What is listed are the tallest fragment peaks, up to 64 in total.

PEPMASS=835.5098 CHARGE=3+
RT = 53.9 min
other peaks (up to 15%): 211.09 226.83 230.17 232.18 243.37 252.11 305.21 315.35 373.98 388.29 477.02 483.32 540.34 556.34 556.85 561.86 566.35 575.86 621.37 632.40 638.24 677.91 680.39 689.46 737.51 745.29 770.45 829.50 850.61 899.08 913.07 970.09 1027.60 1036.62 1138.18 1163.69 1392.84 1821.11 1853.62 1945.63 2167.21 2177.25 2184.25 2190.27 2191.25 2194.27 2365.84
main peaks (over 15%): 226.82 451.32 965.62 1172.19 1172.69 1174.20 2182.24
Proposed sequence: [+304.2071]-K[+304.2071]IDNALEK[+304.2071]NDK[+304.2071] (confidence 99%)
Monoisotopic mass: 2503.5116 Da
Precursor mass error: -1.6 ppm
Share of listed intensity explained: 27%
Bonds covered: 10 of 10
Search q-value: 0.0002
From protein: Small ribosomal subunit protein uS19 (rpsS, Q6MJ18)
Protein positions: 18-28
Residues whose order the peaks leave open: none
Annotation:
ion	m/z
tag ion	305.21
y1	451.32
b3^2+	483.32
b4^2+	540.34
y4^2+	556.85
y2	566.35
b5^2+	575.86
y5^2+	621.37
b6^2+	632.40
y6^2+	677.91
y3	680.39
b1	737.51
y8^2+	770.45
precursor-H2O^3+	829.50
b2	850.61
b8^2+	913.07
b3	965.62
b9^2+	970.09
b10^2+	1027.60
b7	1392.84

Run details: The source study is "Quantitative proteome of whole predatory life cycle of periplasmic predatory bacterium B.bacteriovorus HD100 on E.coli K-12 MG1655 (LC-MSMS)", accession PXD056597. organism=Bdellovibrio bacteriovorus HD100. Experimental condition: strain: HD100 and K-12 MG1655; material: cell pellet; genotype: wild type; medium: Ca/HEPES buffer. The protease here was trypsin. For these measurements the instrument was Orbitrap Fusion Lumos.